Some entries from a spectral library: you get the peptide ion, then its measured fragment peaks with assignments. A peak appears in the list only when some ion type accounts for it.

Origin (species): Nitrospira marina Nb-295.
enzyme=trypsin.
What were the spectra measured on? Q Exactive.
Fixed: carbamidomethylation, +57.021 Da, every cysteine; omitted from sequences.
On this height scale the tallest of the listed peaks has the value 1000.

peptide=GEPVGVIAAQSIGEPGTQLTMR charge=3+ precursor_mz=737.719
155.0806 : 48 <int. PG>
159.0754 : 99 <a2>
169.1327 : 197 <int. PV-CO>
175.1181 : 205 <y1>
187.0702 : 168 <b2>
197.1276 : 143 <int. PV>
254.1493 : 135 <int. PVG>
284.1226 : 52 <b3>
353.2171 : 180 <int. PVGV>
407.2018 : 49 <y3>
440.2110 : 48 <b5>
452.2381 : 240 <y8^2+>
466.3003 : 111 <int. PVGVI>
520.2862 : 108 <y4>
539.2808 : 160 <b6>
648.3481 : 88 <y5>
806.4130 : 202 <y7>
903.4670 : 1000 <y8>
1089.5341 : 444 <y10>
1289.6437 : 48 <y12>
1290.6510 : 52 <b14-H2O>
How sure: confident